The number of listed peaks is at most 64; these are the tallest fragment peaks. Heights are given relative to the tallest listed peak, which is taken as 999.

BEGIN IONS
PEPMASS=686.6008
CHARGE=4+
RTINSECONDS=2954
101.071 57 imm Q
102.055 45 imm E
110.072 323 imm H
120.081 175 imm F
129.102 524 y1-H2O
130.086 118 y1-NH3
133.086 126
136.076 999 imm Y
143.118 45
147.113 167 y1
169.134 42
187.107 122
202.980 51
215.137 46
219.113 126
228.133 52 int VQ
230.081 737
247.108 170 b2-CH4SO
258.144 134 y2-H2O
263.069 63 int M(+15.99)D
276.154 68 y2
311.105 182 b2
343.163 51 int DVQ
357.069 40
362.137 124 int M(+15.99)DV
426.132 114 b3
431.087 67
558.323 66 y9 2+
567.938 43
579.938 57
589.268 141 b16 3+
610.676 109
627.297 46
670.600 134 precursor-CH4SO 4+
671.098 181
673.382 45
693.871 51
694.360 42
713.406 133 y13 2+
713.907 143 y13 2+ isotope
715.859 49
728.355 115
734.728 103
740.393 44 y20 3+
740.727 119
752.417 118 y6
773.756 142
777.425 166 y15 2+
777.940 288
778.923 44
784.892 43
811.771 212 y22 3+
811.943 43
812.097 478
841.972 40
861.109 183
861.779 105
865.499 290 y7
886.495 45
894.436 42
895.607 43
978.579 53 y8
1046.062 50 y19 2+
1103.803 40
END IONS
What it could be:
1. YM(+15.99)DVQFDFKGAPVGGHILSYLLEK, confident
Molecular formula: C128H191N29O36S
Calculated monoisotopic mass: 2742.3727 Da
Intensity explained: 56%
Bond coverage: 12 of 23
From protein: Unconventional myosin-Ic (MYO1C, O00159)
Position in protein: 201-224
Organism: Homo sapiens
Neutral mass: 2742.374 Da

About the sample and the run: The sample originates from Homo sapiens. Sample conditions: strain: HUVEC; material: endothelial cell lysate immunoprecipitate; genotype: p130Cas 15F mutant overexpression; treatment: untreated; time: 0 min; extract: p130Cas IP; method: nanoLC-MS/MS Q Exactive, label-free DDA. Proteins were cut into peptides with trypsin. For these spectra the fragmentation method was HCD.